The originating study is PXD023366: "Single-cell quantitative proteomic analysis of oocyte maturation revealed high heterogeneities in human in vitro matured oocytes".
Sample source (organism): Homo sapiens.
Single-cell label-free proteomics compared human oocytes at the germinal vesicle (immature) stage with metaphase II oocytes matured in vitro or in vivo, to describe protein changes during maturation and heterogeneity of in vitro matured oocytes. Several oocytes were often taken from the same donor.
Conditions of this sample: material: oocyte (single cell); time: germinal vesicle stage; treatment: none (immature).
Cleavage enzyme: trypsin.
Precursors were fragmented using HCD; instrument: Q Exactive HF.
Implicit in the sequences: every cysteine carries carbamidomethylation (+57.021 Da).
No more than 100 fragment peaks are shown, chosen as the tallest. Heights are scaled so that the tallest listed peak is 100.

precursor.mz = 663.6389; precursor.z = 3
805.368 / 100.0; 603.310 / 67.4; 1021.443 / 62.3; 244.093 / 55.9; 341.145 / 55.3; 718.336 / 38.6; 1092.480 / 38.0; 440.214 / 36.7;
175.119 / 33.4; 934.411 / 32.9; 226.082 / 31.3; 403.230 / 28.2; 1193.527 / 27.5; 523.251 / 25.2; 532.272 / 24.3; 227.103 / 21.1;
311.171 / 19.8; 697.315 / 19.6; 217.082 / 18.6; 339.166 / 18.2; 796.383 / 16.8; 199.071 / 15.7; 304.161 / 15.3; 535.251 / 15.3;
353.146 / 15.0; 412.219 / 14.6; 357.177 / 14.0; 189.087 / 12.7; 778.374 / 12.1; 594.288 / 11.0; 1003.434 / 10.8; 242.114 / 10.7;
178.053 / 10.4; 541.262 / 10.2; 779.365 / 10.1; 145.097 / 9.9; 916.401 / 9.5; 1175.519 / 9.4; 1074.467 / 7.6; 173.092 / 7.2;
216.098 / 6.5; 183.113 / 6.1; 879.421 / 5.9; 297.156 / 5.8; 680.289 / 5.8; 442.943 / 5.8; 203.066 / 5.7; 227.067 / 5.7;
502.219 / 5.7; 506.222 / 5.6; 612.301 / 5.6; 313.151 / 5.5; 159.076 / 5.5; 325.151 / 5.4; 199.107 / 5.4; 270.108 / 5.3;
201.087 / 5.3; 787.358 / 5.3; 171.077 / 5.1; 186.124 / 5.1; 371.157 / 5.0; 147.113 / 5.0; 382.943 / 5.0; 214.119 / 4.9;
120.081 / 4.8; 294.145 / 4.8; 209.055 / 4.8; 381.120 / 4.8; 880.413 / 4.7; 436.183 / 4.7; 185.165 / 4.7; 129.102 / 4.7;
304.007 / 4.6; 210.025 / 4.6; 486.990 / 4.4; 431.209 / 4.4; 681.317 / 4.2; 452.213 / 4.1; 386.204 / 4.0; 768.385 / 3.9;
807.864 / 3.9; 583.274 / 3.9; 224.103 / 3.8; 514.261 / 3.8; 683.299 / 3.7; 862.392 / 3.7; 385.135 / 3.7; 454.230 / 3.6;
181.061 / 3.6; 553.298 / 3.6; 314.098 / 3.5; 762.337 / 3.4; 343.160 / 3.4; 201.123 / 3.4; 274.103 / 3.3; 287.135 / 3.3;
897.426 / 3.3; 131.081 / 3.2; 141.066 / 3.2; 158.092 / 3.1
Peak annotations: 175.119: y1 +R; 304.161: y2 +E; 403.230: y3 +V; 532.272: y4 +E; 603.310: y5 +A; 718.336: y6 +D; 805.368: y7 +S; 934.411: y8 +E; 1021.443: y9 +S; 1092.480: y10 +A; 1193.527: y11 +T; 244.093: b2 +EN; 357.177: b3 +L; 454.230: b4 +P; 583.274: b5 +E; 697.315: b6 +N; 796.383: b7 +V; 897.426: b8 +T; 158.092: y1-NH3; 287.135: y2-NH3; 386.204: y3-NH3; 514.261: y4-H2O; 787.358: y7-H2O; 916.401: y8-H2O; 1003.434: y9-H2O; 502.219: y9-H2O^2+; 1074.467: y10-H2O; 1175.519: y11-H2O; 807.864: y15-H2O^2+; 226.082: b2-H2O; 227.067: b2-NH3; 339.166: b3-H2O; 680.289: b6-NH3; 778.374: b7-H2O; 879.421: b8-H2O; 880.413: b8-NH3; 216.098: a2; 768.385: a7; 131.081: int(AS-CO); 141.066: int(AS-H2O); 145.097: int(TA-CO); 159.076: int(AS); 173.092: int(TA); 183.113: int(VT-H2O); 186.124: int(NV-CO); 189.087: int(SE-CO); 199.071: int(SE-H2O); 199.107: int(PE-CO); 201.087: int(AE); 201.123: int(VT); 203.066: int(SD); 214.119: int(NV); 217.082: int(SE); 227.103: int(PE); 274.103: int(SDA); 325.151: int(ENV-H2O); 341.145: int(PEN); 343.160: int(ENV); 440.214: int(PENV); 541.262: int(PENVT); 612.301: int(PENVTA)
Peptide candidates: {"ENLPENVTASESDAEVER": "99%"}
Modifications: none; Formula: C80H129N23O36; Mass error: -1.1 ppm; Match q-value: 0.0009